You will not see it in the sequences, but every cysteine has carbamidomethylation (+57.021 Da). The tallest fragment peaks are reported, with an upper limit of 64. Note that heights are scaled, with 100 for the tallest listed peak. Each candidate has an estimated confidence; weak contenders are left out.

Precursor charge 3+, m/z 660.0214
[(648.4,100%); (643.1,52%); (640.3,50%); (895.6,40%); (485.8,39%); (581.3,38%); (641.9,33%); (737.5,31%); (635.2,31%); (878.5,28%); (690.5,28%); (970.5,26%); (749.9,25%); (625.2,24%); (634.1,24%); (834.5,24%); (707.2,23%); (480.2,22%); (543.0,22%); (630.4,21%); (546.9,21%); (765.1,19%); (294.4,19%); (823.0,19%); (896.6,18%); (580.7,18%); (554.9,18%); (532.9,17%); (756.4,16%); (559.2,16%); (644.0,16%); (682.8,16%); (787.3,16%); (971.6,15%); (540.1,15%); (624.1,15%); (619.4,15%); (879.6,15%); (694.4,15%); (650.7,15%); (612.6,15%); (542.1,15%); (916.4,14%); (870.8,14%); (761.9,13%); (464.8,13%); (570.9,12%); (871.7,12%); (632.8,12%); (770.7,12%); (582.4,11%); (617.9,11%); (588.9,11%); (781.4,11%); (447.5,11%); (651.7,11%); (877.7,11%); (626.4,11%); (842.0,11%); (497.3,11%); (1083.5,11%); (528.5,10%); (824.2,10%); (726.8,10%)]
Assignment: (+43.01)-AVEKLSVEALNSLTGEFK (confidence 0.50); AVEK(+43.01)LSVEALNSLTGEFK (confidence 0.20)
Too few site-determining ions to place the modification firmly.
Precursor neutral mass: 1977.042 Da
Annotated peaks (first sequence): y4 = 480.2, y5 +T = 581.3, y6 +L = 694.4, y7 +S = 781.4, y8 +N = 895.6, b9 = 970.5, b9++ = 485.8, b12++ +LNS = 643.1, b14++ +LT = 749.9, b13-H2O++ = 690.5, y5 isotope = 582.4, y8 isotope = 896.6, b9 isotope = 971.6

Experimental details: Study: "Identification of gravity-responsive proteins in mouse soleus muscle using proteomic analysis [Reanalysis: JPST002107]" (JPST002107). Sampled organism(s): Mus musculus. Conditions of this sample: strain: C57BL/6J; material: soleus muscle; treatment: hypergravity. Protease: trypsin. Instrument for these spectra: LTQ Orbitrap Elite. Low-resolution MS/MS; allow 0.5 m/z on fragment masses.